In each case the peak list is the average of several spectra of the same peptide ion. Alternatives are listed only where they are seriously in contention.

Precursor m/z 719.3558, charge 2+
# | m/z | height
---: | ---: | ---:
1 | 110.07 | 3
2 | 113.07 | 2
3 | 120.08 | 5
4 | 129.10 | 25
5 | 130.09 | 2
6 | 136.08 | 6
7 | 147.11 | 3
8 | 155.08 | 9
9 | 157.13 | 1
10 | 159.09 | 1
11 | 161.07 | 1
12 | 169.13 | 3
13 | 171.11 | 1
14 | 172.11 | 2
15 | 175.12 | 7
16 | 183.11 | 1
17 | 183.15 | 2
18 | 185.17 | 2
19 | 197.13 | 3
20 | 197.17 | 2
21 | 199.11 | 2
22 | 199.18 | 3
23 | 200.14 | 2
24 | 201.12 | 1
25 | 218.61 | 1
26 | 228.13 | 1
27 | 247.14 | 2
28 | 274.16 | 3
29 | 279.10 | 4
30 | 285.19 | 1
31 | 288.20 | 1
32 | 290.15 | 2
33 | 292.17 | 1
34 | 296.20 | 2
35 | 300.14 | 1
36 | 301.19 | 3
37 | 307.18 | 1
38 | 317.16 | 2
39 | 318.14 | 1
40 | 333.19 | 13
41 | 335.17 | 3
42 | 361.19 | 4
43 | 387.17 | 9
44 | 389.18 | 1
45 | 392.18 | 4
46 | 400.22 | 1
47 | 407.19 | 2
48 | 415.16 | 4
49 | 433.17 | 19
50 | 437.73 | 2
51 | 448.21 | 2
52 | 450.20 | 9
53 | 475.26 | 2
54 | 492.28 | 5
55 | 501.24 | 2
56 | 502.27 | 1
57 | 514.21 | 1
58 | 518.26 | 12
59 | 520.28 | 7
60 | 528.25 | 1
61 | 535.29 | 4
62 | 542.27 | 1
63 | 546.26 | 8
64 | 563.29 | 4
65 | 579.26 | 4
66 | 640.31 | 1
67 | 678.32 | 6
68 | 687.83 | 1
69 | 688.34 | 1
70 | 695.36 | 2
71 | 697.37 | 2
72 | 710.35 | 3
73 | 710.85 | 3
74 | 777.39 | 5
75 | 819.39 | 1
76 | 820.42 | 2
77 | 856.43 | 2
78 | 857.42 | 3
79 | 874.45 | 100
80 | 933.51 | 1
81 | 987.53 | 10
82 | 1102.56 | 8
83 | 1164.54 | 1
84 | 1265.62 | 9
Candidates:
1. K[Carboxy]YDIPVVMDSAR | 99%
Modifications: carboxylation on K1; Elemental formula: C62H100N16O21S; Monoisotopic mass: 1436.6970 Da; Intensity explained: 56%; Bond coverage: 10 of 11
What each peak is: 175.12 is y1, 333.19 is y3, 448.21 is y4, 579.26 is y5, 678.32 is y6, 777.39 is y7, 874.45 is y8, 437.73 is y8++, 987.53 is y9, 1102.56 is y10, 1265.62 is y11, 856.43 is y8-H2O, 857.42 is y8-NH3, 318.14 is b2-H2O, 433.17 is b3-H2O, 546.26 is b4-H2O, 710.35 is parent-H2O++, 710.85 is parent-NH3++, 169.13 is internal-PV-CO, 197.13 is internal-PV, 279.10 is internal-YD, 296.20 is internal-PVV, 392.18 is internal-YDI, 542.27 is internal-PVVMD, 136.08 is Y immonium

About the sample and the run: Species of origin: Escherichia coli. Acquired with HCD fragmentation.